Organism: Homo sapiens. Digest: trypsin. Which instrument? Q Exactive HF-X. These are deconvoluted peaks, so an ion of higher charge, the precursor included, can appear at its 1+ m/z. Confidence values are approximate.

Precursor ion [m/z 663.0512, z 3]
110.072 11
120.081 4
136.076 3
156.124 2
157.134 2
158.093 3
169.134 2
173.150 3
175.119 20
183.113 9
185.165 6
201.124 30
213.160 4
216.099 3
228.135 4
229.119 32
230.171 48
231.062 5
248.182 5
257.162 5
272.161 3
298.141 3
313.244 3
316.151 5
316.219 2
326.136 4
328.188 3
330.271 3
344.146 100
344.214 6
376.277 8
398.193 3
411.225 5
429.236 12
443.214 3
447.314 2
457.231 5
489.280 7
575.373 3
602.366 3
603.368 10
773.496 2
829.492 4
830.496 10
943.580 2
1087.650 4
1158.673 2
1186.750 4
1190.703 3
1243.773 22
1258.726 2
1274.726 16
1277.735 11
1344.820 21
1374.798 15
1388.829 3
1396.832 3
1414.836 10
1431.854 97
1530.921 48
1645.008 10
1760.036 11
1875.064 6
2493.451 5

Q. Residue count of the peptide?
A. 16 residues long.

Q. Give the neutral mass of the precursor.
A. The value is 1986.132 Da, the product of (m/z − 1.00728) and 3.

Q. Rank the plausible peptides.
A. LDDLVSTGK(tmt)LNLSQVR
Probability: 0.99

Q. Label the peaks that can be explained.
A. y1-NH3 at 158.093, y1 at 175.119, LV-CO internal at 185.165, a2 at 201.124, LV internal at 213.160, SQ internal at 216.099, LN internal at 228.135, b2 at 229.119, tag ion at 230.171, DD internal at 231.062, y2-NH3 at 257.162, a3 at 316.151, b3-H2O at 326.136, DLV internal at 328.188, b3 at 344.146, a4 at 429.236, DDLV internal at 443.214, b4 at 457.231, y4 at 489.280, y5 at 602.366, STGK(tmt) internal at 603.368, y7 at 829.492, y8 at 1186.750, y9 at 1243.773, y10 at 1344.820, y11-NH3 at 1414.836, y11 at 1431.854, y12 at 1530.921

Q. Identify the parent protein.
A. ATP-dependent RNA helicase DDX1 (DDX1, Q92499), residues 350 to 365.